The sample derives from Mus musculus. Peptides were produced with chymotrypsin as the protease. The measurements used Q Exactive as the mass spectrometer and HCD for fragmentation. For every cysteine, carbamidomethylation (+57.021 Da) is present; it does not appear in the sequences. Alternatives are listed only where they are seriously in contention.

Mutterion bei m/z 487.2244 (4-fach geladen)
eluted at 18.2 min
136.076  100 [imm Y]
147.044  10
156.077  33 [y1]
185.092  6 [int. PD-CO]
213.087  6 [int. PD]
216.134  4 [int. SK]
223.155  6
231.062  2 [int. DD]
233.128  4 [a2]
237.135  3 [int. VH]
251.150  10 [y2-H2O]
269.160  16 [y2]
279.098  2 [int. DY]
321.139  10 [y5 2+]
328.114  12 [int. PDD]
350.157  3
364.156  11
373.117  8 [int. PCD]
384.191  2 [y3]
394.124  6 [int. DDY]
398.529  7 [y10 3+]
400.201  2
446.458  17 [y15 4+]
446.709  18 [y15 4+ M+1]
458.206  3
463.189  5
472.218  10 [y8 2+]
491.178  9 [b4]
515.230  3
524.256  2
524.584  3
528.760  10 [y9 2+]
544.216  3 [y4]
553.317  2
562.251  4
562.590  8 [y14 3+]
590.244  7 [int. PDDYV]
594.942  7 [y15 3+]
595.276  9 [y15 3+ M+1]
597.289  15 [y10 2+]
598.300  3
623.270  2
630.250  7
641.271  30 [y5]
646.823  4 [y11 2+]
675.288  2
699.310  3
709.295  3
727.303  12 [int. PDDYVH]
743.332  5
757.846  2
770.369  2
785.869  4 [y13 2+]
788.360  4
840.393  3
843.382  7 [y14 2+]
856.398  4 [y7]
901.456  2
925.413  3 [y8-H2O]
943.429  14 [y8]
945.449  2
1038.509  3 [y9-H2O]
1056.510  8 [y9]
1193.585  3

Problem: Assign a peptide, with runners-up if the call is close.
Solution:
- YPDDYVHISSKPCDLH | confident